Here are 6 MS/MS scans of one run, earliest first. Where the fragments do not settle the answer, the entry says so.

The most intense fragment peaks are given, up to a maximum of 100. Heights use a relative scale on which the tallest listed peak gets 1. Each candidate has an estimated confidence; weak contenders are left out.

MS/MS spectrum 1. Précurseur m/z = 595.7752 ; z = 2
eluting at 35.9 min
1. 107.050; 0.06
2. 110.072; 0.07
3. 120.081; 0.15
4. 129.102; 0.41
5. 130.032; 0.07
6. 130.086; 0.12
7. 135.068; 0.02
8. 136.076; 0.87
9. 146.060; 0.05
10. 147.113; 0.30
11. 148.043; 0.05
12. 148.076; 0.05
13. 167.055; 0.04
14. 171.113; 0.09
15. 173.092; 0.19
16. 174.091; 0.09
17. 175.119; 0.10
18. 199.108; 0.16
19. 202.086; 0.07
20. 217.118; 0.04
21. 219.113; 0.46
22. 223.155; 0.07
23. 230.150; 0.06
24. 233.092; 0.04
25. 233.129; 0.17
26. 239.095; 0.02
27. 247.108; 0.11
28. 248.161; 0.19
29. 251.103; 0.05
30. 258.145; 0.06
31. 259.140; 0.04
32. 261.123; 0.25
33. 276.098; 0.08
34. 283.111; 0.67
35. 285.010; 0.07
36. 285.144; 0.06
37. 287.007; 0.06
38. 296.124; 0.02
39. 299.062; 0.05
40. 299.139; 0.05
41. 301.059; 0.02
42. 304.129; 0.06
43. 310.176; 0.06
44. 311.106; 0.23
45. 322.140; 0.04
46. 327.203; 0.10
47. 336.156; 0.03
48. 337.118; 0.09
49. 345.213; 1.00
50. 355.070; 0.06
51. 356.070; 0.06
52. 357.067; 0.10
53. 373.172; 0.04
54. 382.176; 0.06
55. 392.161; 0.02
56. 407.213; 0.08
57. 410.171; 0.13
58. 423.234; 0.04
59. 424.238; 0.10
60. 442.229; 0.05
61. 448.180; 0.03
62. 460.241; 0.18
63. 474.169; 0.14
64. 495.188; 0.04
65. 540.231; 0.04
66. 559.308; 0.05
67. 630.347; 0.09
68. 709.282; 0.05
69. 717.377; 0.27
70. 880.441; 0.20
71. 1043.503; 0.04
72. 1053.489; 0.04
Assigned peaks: {"y(1) +K": 147.113, "y(2) +T": 248.161, "y(3) +P": 345.213, "y(4) +D": 460.241, "y(5) +V": 559.308, "y(6) +A": 630.347, "y(7) +S": 717.377, "y(8) +Y": 880.441, "y(9) +Y": 1043.503, "b(2) +M[Oxidation]Y": 311.106, "b(3) +Y": 474.169, "y(1)-18": 129.102, "y(1)-17": 130.086, "y(2)-18": 230.150, "y(3)-18": 327.203, "y(4)-18": 442.229, "b(2)-64": 247.108, "b(3)-64": 410.171, "a(2)": 283.111, "internal AV": 171.113, "internal PT": 199.108, "internal YS-18": 233.092, "internal YS": 251.103, "internal SAV": 258.145, "internal YSA-18": 304.129, "internal YSA": 322.140, "internal SAVD": 373.172, "immonium Y": 136.076}
Best match: M[Oxidation]YYSAVDPTK, 99%
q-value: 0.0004; Neutral mass: 1189.536 Da

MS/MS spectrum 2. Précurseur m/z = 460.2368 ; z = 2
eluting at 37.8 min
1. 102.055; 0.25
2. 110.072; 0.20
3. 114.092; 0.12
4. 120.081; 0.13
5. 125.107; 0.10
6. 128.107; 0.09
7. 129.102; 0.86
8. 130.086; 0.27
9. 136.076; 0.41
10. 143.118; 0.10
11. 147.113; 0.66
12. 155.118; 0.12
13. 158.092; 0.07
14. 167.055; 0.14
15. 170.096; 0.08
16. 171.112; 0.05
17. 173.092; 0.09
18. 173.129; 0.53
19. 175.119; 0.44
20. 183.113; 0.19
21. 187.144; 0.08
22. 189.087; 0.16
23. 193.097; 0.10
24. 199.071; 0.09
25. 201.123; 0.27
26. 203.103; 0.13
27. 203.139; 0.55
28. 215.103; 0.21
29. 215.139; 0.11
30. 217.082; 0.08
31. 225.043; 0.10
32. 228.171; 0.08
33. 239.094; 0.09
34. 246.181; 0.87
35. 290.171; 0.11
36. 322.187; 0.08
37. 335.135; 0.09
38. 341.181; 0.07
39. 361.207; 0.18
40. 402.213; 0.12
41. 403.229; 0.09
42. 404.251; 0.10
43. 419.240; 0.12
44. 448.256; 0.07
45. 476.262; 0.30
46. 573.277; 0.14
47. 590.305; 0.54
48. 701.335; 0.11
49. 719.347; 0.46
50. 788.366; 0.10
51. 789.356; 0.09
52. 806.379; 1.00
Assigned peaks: {"y(1) +R": 175.119, "y(2) +F": 322.187, "y(3) +P": 419.240, "y(4) +G": 476.262, "y(5) +N": 590.305, "y(6) +E": 719.347, "y(7) +S": 806.379, "b(2) +LS": 201.123, "y(1)-17": 158.092, "y(3)-17": 402.213, "y(5)-17": 573.277, "y(6)-18": 701.335, "y(7)-18": 788.366, "y(7)-17": 789.356, "b(2)-18": 183.113, "a(2)": 173.129, "internal SE-28": 189.087, "internal SE-18": 199.071, "internal SE": 217.082, "immonium E": 102.055, "immonium F": 120.081}
Best match: LSENGPFR, 98%
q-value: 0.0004; Neutral mass: 918.459 Da

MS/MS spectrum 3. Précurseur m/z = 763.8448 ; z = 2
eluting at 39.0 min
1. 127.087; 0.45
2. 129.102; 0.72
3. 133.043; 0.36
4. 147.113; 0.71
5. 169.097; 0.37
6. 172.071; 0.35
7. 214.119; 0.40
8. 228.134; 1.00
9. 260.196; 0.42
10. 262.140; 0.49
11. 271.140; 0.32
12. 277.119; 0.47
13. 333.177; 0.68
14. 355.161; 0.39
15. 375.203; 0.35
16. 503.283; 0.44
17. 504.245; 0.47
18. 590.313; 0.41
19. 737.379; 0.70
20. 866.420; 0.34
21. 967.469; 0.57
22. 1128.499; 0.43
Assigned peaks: {"y(1) +K": 147.113, "y(2) +D": 262.140, "y(3) +A": 333.177, "y(5) +AV": 503.283, "y(6) +S": 590.313, "y(7) +F": 737.379, "y(8) +E": 866.420, "y(9) +T": 967.469, "b(2) +VN": 214.119, "b(3) +G": 271.140, "y(1)-18": 129.102, "internal NG": 172.071, "internal EF": 277.119, "immonium C(cam)": 133.043}
Best match: VNGEC[Carbamidomethyl]TEFSAVADK, 99%
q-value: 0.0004; Neutral mass: 1525.675 Da

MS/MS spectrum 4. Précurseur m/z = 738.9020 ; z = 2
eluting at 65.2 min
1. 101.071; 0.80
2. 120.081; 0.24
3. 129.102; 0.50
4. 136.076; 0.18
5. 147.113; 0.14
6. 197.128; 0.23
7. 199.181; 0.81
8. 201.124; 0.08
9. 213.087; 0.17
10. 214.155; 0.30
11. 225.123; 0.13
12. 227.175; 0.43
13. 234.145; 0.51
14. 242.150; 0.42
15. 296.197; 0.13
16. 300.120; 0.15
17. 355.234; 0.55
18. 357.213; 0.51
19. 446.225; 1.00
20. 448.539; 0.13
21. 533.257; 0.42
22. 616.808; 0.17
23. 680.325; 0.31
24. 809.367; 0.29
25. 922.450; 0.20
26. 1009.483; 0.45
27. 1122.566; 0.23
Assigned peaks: {"y(1) +K": 147.113, "y(2) +S": 234.145, "y(4) +PD": 446.225, "y(5) +S": 533.257, "y(6) +F": 680.325, "y(7) +E": 809.367, "y(8) +L": 922.450, "y(9) +S": 1009.483, "y(10) +L": 1122.566, "b(2) +LL": 227.175, "b(3) +Q": 355.234, "y(1)-18": 129.102, "y(11)-18(2+)": 616.808, "a(2)": 199.181, "internal LS": 201.124, "internal PD": 213.087, "internal LQ-28": 214.155, "internal LQ": 242.150, "internal SPD": 300.120, "immonium Q": 101.071, "immonium F": 120.081}
Best match: LLQLSLEFSPDSK, 99%
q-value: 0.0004; Neutral mass: 1475.789 Da

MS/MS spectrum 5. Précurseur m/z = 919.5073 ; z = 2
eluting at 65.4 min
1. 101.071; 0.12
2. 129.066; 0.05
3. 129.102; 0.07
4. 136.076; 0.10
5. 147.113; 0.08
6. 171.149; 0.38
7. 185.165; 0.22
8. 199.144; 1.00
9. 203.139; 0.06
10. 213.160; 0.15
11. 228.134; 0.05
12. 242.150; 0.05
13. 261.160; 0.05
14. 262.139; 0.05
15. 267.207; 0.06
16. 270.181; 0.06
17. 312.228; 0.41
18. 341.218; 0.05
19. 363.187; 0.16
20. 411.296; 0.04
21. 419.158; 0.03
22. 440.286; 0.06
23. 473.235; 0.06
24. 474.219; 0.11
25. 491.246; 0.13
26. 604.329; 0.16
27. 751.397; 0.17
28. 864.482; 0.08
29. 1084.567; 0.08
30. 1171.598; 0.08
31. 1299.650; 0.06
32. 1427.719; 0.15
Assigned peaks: {"y(1) +K": 147.113, "y(2) +D": 262.139, "y(3) +T": 363.187, "y(4) +Q": 491.246, "y(5) +I": 604.329, "y(6) +F": 751.397, "y(7) +L": 864.482, "y(9) +GY": 1084.567, "y(10) +S": 1171.598, "y(11) +Q": 1299.650, "y(13) +GA": 1427.719, "b(2) +VV": 199.144, "b(3) +L": 312.228, "b(4) +V": 411.296, "y(1)-18": 129.102, "y(4)-18": 473.235, "y(4)-17": 474.219, "a(2)": 171.149, "internal GA": 129.066, "internal VL-28": 185.165, "internal VL": 213.160, "internal VGA": 228.134, "internal IQ": 242.150, "internal LF": 261.160, "internal LVG": 270.181, "internal LVGA": 341.218, "immonium Q": 101.071, "immonium Y": 136.076}
Best match: VVLVGAQSGYLFIQTDK, 99%
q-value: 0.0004; Neutral mass: 1837.000 Da

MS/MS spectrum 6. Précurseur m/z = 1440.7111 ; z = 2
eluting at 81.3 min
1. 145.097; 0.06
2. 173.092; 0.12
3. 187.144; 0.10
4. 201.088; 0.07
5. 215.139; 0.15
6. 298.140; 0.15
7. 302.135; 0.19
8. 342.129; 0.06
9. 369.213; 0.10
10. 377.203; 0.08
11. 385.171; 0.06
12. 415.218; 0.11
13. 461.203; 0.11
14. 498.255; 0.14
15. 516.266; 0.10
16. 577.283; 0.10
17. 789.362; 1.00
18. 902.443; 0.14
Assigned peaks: {"y(3) +TEK": 377.203, "y(5) +EA": 577.283, "y(7) +PD": 789.362, "y(8) +I": 902.443, "b(2) +TI": 215.139, "b(5) +TAE": 516.266, "b(4)-18": 369.213, "b(5)-18": 498.255, "a(2)": 187.144, "internal TA-28": 145.097, "internal TA": 173.092, "internal AE": 201.088, "internal PAE": 298.140, "internal TAE": 302.135, "internal PDE": 342.129, "internal SPAE": 385.171, "internal ITAE": 415.218, "internal PAEY": 461.203}
Best match: TITAELSPAEYVEAVQEFIPDEATEK, 60%
Neutral mass: 2879.408 Da

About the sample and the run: The sample material stems from Equus caballus. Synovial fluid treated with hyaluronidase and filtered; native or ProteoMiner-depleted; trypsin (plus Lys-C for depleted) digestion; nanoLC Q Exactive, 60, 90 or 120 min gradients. Sample conditions: material: synovial fluid; extract: ProteoMiner depleted. Protease for the digest: trypsin. The instrument used was Q Exactive.